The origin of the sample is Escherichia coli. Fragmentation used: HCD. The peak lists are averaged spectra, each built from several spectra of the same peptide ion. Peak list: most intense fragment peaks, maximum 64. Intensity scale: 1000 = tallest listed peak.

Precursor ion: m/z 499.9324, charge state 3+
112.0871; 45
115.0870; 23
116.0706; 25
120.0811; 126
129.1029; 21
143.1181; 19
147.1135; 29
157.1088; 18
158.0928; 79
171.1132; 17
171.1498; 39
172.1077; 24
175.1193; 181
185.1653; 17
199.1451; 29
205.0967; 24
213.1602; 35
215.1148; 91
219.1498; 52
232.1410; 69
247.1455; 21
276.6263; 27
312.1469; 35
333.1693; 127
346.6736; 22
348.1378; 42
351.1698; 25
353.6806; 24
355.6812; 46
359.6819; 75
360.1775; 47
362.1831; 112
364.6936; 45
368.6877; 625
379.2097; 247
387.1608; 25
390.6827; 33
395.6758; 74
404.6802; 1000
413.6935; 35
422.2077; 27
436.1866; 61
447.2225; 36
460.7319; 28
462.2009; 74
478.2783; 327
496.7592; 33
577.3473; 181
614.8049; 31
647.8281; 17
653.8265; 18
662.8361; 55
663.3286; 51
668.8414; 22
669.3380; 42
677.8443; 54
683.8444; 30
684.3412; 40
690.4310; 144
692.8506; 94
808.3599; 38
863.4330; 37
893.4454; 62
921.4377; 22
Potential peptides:
  LGGNSLLDLVVFGR, carrying a potassium ion in place of a proton (+37.956 Da) at an undetermined site [99%]
From protein: Succinate dehydrogenase flavoprotein subunit (sdhA, P0AC41)
Residues: 400-413
Organism: Escherichia coli
Peaks accounted for: {"y1": 175.1193, "y2": 232.1410, "y3": 379.2097, "y4": 478.2783, "y5": 577.3473, "y6": 690.4310, "y7++": 422.2077, "y13++": 692.8506, "b2": 171.1132, "b8": 808.3599, "b9": 921.4377, "y1-H2O": 157.1088, "y1-NH3": 158.0928, "y2-NH3": 215.1148, "y3-NH3": 362.1831, "y7-NH3++": 413.6935, "y13-H2O++": 683.8444, "y13-NH3++": 684.3412, "a2": 143.1181, "a9": 893.4454, "imm. R-NH3": 112.0871, "imm. F": 120.0811}